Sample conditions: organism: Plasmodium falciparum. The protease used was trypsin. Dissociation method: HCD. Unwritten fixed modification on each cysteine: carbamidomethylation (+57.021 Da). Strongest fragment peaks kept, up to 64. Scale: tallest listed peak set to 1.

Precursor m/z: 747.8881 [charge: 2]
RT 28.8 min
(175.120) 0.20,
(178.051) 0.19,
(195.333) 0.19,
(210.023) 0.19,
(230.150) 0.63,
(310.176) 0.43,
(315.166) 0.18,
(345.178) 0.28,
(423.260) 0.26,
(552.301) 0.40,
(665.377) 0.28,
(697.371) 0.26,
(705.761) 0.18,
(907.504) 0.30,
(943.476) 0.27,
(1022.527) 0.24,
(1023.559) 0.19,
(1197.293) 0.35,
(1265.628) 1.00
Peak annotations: 310.176 y2 | 423.260 y3 | 552.301 y4 | 665.377 y5 | 907.504 y7 | 1022.527 y8 | 1265.628 y10 | 697.371 y11^2 | 230.150 b2 | 345.178 b3 | 943.476 b8
Potential peptides:
1. TKDQDLEIELYK [very high]
Modified residues: none | Elemental formula: C66H107N15O24 | Theoretical neutral mass: 1493.7613 Da | Backbone bonds with an ion: 9 of 11 | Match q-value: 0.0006 | Measured neutral mass: 1493.762 Da